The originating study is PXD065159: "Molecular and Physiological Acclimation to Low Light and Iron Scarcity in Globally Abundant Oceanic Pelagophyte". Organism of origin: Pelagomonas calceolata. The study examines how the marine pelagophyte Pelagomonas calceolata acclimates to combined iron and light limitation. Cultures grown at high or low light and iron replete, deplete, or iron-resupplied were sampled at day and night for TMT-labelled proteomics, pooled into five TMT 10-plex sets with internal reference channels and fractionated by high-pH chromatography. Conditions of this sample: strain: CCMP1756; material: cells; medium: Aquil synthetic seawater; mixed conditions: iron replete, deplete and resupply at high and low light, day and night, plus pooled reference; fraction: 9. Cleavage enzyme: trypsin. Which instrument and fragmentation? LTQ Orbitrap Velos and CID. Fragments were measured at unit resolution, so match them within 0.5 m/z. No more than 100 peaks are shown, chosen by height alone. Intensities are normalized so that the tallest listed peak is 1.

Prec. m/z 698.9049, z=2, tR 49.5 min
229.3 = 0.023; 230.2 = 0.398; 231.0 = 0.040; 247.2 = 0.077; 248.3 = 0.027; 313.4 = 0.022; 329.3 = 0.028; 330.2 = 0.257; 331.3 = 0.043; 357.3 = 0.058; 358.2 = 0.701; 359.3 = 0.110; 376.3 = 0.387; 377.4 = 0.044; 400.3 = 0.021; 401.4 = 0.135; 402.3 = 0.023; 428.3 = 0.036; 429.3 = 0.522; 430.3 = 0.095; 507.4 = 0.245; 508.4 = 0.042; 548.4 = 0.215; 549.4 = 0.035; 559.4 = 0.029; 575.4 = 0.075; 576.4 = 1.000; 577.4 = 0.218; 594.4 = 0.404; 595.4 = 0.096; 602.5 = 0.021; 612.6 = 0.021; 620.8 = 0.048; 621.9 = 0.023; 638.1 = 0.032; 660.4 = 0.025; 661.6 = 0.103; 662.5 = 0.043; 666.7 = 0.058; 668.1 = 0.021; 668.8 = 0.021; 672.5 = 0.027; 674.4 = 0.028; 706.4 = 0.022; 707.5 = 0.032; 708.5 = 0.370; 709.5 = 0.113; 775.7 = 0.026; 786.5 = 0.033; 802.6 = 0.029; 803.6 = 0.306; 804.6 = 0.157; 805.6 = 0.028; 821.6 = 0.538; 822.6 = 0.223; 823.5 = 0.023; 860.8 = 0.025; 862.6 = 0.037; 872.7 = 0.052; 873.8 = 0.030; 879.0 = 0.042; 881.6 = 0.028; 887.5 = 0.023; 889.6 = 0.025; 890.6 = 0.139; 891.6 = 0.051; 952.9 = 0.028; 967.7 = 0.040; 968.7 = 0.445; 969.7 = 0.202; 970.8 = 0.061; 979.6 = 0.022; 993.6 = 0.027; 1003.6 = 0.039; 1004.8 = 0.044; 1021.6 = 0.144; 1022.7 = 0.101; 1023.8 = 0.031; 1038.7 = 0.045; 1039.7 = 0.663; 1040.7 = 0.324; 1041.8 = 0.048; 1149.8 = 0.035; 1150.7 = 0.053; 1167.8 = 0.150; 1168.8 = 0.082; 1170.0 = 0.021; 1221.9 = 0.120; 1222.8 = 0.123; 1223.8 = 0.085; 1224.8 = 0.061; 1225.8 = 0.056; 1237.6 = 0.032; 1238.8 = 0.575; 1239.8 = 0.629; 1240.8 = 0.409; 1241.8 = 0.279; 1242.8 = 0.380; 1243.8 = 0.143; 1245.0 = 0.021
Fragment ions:
  376.3 y1 +K(tmt)
  507.4 y2 +M
  594.4 y3 +S
  708.5 y4 +N
  821.6 y5 +L
  968.7 y6 +F
  1039.7 y7 +A
  358.2 b1 +(tmt)-Q
  429.3 b2 +A
  576.4 b3 +F
  803.6 b5 +LN
  890.6 b6 +S
  1021.6 b7 +M
  559.4 b3-NH3
  672.5 b4-NH3
  786.5 b5-NH3
  872.7 b6-H2O
  1003.6 b7-H2O
  330.2 a1
  401.4 a2
  548.4 a3
  993.6 a7
  377.4 y1 13C
  430.3 b2 13C
  508.4 y2 13C
  595.4 y3 13C
  709.5 y4 13C
  822.6 y5 13C
  873.8 b6-H2O 13C
  891.6 b6 13C
  969.7 y6 13C
  1040.7 y7 13C
Plausible peptides: {"(tmt)-QAFLNSMK(tmt)": 0.99}
Modifications: a TMT 6/10/11-plex tag on the N-terminus and a TMT 6/10/11-plex tag on K8
Precursor mass error: +0.2 ppm
Cleavages seen: 7 of 7
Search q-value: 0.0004
Residues whose order the peaks leave open: none